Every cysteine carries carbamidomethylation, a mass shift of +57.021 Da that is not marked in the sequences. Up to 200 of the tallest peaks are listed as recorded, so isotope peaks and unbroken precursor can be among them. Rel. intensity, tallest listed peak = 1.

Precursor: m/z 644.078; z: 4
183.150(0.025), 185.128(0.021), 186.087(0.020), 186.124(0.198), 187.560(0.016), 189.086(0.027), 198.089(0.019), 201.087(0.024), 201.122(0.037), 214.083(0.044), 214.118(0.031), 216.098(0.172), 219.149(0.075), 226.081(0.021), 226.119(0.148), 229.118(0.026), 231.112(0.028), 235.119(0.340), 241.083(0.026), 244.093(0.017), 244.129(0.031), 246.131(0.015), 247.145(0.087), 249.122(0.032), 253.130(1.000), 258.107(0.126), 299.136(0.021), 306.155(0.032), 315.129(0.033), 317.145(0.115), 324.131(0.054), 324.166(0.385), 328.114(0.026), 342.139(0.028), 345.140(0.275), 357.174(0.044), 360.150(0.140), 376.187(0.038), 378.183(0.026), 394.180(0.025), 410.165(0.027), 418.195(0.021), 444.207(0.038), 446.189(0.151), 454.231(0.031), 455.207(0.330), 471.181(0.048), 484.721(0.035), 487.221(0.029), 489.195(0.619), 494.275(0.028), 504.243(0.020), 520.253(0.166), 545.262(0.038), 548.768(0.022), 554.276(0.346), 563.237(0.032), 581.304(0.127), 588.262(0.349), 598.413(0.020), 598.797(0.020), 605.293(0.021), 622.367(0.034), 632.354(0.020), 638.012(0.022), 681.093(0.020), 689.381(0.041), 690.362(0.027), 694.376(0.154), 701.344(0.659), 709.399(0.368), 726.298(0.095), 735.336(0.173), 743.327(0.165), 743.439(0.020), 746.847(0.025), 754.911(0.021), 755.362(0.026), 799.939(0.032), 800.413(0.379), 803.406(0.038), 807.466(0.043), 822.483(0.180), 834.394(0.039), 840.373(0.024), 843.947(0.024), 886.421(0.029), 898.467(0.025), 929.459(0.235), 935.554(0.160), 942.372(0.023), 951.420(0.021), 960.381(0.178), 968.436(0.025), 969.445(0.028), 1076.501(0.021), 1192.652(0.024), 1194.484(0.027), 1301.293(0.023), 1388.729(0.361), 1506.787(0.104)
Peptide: WAGHQYPQVENAEQLLSTAFRK, 90%
Mods: none | Molecular formula: C116H173N33O34 | Calculated mass: 2572.2823 Da | Matched intensity: 13% | Bond coverage: 11 of 21 | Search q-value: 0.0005 | From protein: EF-hand domain-containing protein (NEMVEDRAFT_v1g247152, A7SSK5) | Measured neutral mass: 2572.283 Da | Stretches of unproven order: W1-Y6, E13-Q14, T18-K22
Ions assigned: [(622.37, "y5"), (709.40, "y6"), (822.48, "y7"), (935.55, "y8"), (1192.65, "y10"), (632.35, "y11(2+)"), (689.38, "y12(2+)"), (1506.79, "y13"), (743.33, "b6"), (840.37, "b7"), (968.44, "b8"), (484.72, "b8(2+)"), (563.24, "b5-17"), (726.30, "b6-17"), (951.42, "b8-17"), (969.45, "b8 isotope")]

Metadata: In terms of species, the sample is from Nematostella vectensis. Peptides were generated by digestion with trypsin. MS/MS acquired on Q Exactive. Fragments with a clear isotope pattern were recalculated as singly charged ions.